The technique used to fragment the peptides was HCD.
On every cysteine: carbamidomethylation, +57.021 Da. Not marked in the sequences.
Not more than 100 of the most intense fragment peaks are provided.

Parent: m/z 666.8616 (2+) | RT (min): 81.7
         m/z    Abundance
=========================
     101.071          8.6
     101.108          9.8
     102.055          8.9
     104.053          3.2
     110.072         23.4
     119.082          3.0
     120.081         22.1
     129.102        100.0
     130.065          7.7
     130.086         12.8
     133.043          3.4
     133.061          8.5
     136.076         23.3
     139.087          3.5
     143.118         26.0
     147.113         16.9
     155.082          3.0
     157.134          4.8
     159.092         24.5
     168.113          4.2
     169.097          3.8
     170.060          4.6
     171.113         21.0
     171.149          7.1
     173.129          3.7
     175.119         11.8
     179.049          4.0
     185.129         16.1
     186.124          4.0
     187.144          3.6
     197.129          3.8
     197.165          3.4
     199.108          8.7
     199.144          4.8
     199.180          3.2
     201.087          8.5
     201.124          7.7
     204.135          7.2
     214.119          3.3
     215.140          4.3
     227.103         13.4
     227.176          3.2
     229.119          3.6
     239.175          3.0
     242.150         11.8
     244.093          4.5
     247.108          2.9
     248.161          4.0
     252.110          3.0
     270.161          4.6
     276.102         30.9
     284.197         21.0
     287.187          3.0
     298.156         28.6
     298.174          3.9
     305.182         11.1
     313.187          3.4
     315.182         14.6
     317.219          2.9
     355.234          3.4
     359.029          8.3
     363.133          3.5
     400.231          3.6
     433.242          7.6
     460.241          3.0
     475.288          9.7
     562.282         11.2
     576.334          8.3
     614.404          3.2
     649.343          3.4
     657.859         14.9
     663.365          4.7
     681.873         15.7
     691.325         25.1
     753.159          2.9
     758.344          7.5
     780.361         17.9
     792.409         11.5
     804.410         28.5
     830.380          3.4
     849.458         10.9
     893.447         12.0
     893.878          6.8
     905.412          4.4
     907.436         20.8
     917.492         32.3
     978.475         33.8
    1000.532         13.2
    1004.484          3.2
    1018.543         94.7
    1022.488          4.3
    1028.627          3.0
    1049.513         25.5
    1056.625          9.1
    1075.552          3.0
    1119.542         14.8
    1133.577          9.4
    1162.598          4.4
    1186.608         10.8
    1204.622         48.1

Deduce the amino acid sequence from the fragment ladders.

Precursor m/z = 666.8616, charge = 2+, neutral mass = 1331.709 Da.

From a start of water plus a proton (19.018), the y ions read from the C-terminal end:
y1 147.113: +128.095 = K
y2 248.161: +101.048 = T
y3 305.182: +57.021 = G
y4 433.242: +128.060 = Q
y5 562.282: +129.040 = E
y6 691.325: +129.043 = maybe E
y7 804.410: +113.085 = L/I
y8 917.492: +113.082 = L/I
y9 1018.543: +101.051 = T
y10 1204.622: +186.079 = W
Whole peptide (MH+) minus the last y ion: 128.09 = K

b series (read from the N-terminus; start 1.007, a proton):
b2 315.182: +314.175 = a gap that may be K + W (this step gives no order)
b? 1186.608: +871.426 = a gap (residues unknown)
Subtracting water and the last b ion from MH+: 128.10 = K

What the steps support is KWTLL[129.043 Da]EQGTK; they leave the rest open. L is written for L/I.

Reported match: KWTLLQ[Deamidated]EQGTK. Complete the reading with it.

129.043: Q[Deamidated], 129.043 by calculation
The peptide's calculated mass is 1331.709 Da.

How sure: 99%
Peak identities: immonium Q (101.071), a(1) (101.108), immonium E (102.055), y(1)-H2O (129.102), y(1)-NH3 (130.086), y(1) (147.113), immonium W (159.092), y(2) (248.161), a(2) (287.187), b(2)-NH3 (298.156), y(3) (305.182), b(5)-NH3++ (313.187), b(2) (315.182), y(4) (433.242), y(5) (562.282), prec-H2O++ (657.859), y(6) (691.325), y(7) (804.410), y(8) (917.492), y(9)-H2O (1000.532), y(9) (1018.543), b(10) (1186.608), y(10) (1204.622)